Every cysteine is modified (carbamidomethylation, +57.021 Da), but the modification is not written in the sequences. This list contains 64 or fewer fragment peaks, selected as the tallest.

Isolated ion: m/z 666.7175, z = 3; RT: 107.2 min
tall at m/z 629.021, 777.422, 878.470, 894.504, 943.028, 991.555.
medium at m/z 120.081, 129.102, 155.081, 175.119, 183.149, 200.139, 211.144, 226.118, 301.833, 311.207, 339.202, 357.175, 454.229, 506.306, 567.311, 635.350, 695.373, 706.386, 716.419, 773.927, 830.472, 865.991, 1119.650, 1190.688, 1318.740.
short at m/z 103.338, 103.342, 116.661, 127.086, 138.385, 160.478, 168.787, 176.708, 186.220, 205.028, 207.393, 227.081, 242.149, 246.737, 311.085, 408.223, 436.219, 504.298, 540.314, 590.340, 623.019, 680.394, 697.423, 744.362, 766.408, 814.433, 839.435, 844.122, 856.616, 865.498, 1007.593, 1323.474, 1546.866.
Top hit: IPGAIDLQAKLTAAEALFR (confidence 99%)
Calculated mass: 1997.1310 Da
Intensity explained: 80%
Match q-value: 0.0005
Protein match: Hemicentin-1 (HMCN1, A0A2B4SKM3)
Residues: 716-734
Neutral mass: 1997.131 Da
Order not shown by the fragments: A16-F18
Interpreted peaks:
| m/z | ion |
|---|---|
| 120.081 | Imm-F |
| 127.086 | int PG-CO |
| 155.081 | int PG |
| 175.119 | y1 |
| 183.149 | a2 |
| 200.139 | int AK |
| 211.144 | b2 |
| 226.118 | int PGA |
| 242.149 | int LQ |
| 311.207 | a4 |
| 339.202 | b4 |
| 357.175 | int DLQ |
| 454.229 | int PGAID |
| 504.298 | b10^2+ |
| 506.306 | y4 |
| 567.311 | b6 |
| 629.021 | y18^3+ |
| 635.350 | y5 |
| 680.394 | b7 |
| 706.386 | y6 |
| 716.419 | y13^2+ |
| 773.927 | y14^2+ |
| 777.422 | y7 |
| 830.472 | y15^2+ |
| 865.991 | y16^2+ |
| 878.470 | y8 |
| 894.504 | y17^2+ |
| 943.028 | y18^2+ |
| 991.555 | y9 |
| 1007.593 | b10 |
| 1119.650 | y10 |
| 1190.688 | y11 |
| 1318.740 | y12 |
| 1546.866 | y14 |

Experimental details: The origin of the sample is Stylophora pistillata. Conditions of this sample: material: skeleton (cleaned skeletal powder); treatment: BS3 cross-linking; extract: EDTA-soluble skeletal organic matrix. Proteins were cut into peptides with trypsin. MS/MS acquired on Q Exactive HF.